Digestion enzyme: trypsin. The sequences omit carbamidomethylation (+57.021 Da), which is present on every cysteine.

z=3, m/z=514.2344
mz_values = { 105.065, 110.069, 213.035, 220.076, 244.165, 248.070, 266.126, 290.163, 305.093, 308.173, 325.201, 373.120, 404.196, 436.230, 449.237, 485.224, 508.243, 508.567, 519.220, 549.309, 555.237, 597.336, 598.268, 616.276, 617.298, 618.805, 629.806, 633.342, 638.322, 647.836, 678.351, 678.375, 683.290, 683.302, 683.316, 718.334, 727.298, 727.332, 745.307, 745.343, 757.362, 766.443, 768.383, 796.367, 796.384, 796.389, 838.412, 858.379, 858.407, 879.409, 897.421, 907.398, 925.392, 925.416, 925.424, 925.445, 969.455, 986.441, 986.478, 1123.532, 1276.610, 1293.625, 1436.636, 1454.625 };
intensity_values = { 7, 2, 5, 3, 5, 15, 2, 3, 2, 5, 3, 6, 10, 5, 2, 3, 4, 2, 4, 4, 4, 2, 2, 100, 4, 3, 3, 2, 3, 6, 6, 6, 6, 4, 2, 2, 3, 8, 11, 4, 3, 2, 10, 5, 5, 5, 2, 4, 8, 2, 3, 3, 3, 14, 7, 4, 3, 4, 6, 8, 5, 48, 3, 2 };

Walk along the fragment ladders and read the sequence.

For precursor m/z 514.2344 and charge 3+: neutral mass 1539.681 Da.

y series (read from the C-terminus; start 19.018, water plus a proton):
y2 244.165: +225.147 = a gap that could be K + P
y3 404.196: +160.031 = C(+57.02)
y4 519.220: +115.024 = D
y5 616.276: +97.056 = P
y6 745.307: +129.031 = E
y7 858.407: +113.100 = L/I
y8 986.478: +128.071 = Q
y9 1123.532: +137.054 = H
y11 1293.625: +170.093 = a gap that could be A + V, or G + L/I
Taking the last y ion from MH+ leaves 247.06 = a gap that could be C(+57.02) + S

Beginning at a proton (1.007), read the b ions from the N-terminus:
b2 248.070: +247.063 = a gap that could be C(+57.02) + S
b3 305.093: +57.023 = G
b5 555.237: +250.144 = a gap that could be H + L/I
b6 683.290: +128.053 = Q
b7 796.384: +113.094 = L/I
b8 925.416: +129.032 = E

From b 305.093, y 1123.532 and the neutral mass: 113.07 = L/I

These steps get as far as [gap 247.063]GLHQLEPDC[gap 225.147], leaving the gaps open. L = Leu or Ile.

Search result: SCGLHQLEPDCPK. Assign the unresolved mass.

247.063 Da is SC(+57.02), whose residues add up to 247.063.
225.147 Da is PK, whose residues add up to 225.148.
Peptide mass: 1539.681 Da (calculated).

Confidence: very high, 99%
Annotation: 244.165 = y2, 404.196 = y3, 519.220 = y4, 616.276 = y5, 745.307 = y6, 858.407 = y7, 986.478 = y8, 1123.532 = y9, 618.805 = y10^2+, 1293.625 = y11, 727.332 = y12^2+, 248.070 = b2, 305.093 = b3, 555.237 = b5, 683.290 = b6, 796.384 = b7, 925.416 = b8, 598.268 = y5-18, 727.298 = y6-18, 485.224 = y8-17^2+, 1276.610 = y11-17, 638.322 = y11-18^2+, 1436.636 = y12-17, 718.334 = y12-18^2+, 907.398 = b8-18, 220.076 = a2, 768.383 = a7, 897.421 = a8, 508.567 = parent-17^3+, 266.126 = HQ internal, 308.173 = GLH internal, 373.120 = PDC internal, 436.230 = GLHQ internal, 110.069 = imm(H)